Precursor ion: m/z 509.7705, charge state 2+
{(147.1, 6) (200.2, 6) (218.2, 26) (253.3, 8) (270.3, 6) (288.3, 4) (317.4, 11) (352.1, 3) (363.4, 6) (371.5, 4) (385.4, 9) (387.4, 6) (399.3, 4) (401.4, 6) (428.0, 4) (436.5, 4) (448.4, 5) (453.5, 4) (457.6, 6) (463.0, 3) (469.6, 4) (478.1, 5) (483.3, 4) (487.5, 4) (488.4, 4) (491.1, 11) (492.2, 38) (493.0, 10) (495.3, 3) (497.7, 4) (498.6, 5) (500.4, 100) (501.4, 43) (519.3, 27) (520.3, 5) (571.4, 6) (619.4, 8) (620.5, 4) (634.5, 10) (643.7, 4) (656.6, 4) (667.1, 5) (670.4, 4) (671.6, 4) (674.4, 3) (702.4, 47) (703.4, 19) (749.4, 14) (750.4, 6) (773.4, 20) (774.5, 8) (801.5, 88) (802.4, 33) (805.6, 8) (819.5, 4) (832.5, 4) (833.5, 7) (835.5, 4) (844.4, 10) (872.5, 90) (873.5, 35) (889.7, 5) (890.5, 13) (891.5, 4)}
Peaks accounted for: y1 +K = 147.1 | y2 +A = 218.2 | y3 +V = 317.4 | y4 +M = 448.4 | y5 +A = 519.3 | y6 +D = 634.5 | y7 +D = 749.4 | b2 +LR = 270.3 | b3 +D = 385.4 | b4 +D = 500.4 | b5 +A = 571.4 | b6 +M = 702.4 | b7 +V = 801.5 | b8 +A = 872.5 | y2-H2O = 200.2 | b2-NH3 = 253.3 | b4-NH3 = 483.3 | a6 = 674.4 | a7 = 773.4 | y5 M+1 = 520.3 | b6 M+1 = 703.4 | y7 M+1 = 750.4 | b7 M+1 = 802.4 | b8 M+1 = 873.5
Best candidate: LRDDAMVAK
Assignment confidence: confident
Also possible: none
Elemental formula: C42H75N13O14S; Theoretical neutral mass: 1017.5277 Da; Precursor error: -1.2 ppm; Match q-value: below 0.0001; Precursor neutral mass: 1017.526 Da; Order taken from the database: L1-R2

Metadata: The study covers Bathymodiolus thermophilus and Bathymodiolus azoricus. Sample details: material: gill tissue. enzyme=trypsin. The fragment scans are low resolution (about ±0.5 m/z).